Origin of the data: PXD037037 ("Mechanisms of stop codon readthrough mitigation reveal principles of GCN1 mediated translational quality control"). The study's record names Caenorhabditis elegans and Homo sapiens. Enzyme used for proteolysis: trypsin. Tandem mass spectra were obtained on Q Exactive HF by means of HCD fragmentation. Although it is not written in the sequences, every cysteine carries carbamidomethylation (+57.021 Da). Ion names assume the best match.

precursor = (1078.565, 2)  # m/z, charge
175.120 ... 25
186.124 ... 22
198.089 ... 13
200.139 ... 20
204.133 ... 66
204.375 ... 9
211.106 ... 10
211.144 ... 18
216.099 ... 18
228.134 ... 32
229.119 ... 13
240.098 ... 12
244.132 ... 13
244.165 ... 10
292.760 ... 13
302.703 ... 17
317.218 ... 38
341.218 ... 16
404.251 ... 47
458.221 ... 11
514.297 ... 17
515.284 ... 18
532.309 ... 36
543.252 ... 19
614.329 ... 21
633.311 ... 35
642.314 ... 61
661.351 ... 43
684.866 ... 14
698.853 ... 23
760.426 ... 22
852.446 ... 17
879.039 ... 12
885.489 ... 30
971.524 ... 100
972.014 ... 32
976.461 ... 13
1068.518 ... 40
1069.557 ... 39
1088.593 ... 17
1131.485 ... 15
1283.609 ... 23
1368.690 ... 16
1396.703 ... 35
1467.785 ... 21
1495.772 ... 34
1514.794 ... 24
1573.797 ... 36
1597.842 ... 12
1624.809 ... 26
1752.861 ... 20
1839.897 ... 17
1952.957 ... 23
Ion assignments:
* 971.524 = y18 2+
* 204.133 = y2
* 642.314 = b6
* 404.251 = y4
* 661.351 = y6
* 1068.518 = b10
* 1069.557 = precursor-H2O 2+
* 317.218 = y3
* 532.309 = y5
* 1396.703 = b13
* 633.311 = b12-H2O 2+
* 1495.772 = b14
* 885.489 = y16 2+
* 1624.809 = b15
* 1514.794 = y14
* 698.853 = b13 2+
* 1283.609 = b12
* 1952.957 = b18
* 186.124 = y2-H2O
* 760.426 = y7
* 1752.861 = b16
* 543.252 = b5
* 515.284 = y5-NH3
* 211.144 = int(PI)
* 216.099 = int(NT)
* 514.297 = y5-H2O
* 852.446 = b8
* 1839.897 = b17
* 1088.593 = y10
* 198.089 = int(NT-H2O)
* 229.119 = int(VE)
* 244.132 = a3
* 458.221 = int(EQSL)
* 211.106 = int(VE-H2O)
Candidates:
1) VDGN(+0.98)RVPITDNTIVEQSLGK: 0.98
Calculated mass: 2155.1121 Da | Intensity explained: 74% | Backbone bonds with an ion: 13 of 19 | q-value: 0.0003 | Protein match: Large ribosomal subunit protein uL30 (rpl-7, O01802) | Position in protein: 158-177 | Residues the ladder does not order: V1-D2, G3-N4, P7-I8, T9-D10, N11-T12, G19-K20